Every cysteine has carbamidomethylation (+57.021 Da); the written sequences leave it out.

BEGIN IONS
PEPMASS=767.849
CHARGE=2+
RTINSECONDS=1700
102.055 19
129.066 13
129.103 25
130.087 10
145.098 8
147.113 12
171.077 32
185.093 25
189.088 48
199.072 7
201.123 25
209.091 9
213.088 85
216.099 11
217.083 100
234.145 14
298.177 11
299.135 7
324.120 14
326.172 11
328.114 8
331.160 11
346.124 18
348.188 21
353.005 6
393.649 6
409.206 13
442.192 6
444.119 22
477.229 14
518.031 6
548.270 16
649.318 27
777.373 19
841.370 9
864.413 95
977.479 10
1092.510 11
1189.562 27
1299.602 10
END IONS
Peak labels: 147.113 (y1); 234.145 (y2); 348.188 (y3); 477.229 (y4); 548.270 (y5); 649.318 (y6); 777.373 (y7); 864.413 (y8); 977.479 (y9); 1092.510 (y10); 1189.562 (y11); 217.083 (b2); 346.124 (b3); 129.103 (y1-H2O); 130.087 (y1-NH3); 331.160 (y3-NH3); 199.072 (b2-H2O); 328.114 (b3-H2O); 189.088 (a2); 185.093 (internal-PD-CO); 201.123 (internal-IS); 213.088 (internal-PD); 216.099 (internal-SQ); 326.172 (internal-PDI); 102.055 (imm(E))
Likeliest peptide: TDEPDISQTAENSK
Estimated confidence: very strong
Mods: none; Chemical formula: C61H99N17O29; Explained intensity: 79%; Bond coverage: 12 of 13; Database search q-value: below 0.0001; Residues the ladder does not order: T1-D2

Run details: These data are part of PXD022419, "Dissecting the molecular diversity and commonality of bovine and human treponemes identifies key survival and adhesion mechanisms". Recorded for this sample: material: cell pellet. The protease used was trypsin. The data come from Q Exactive.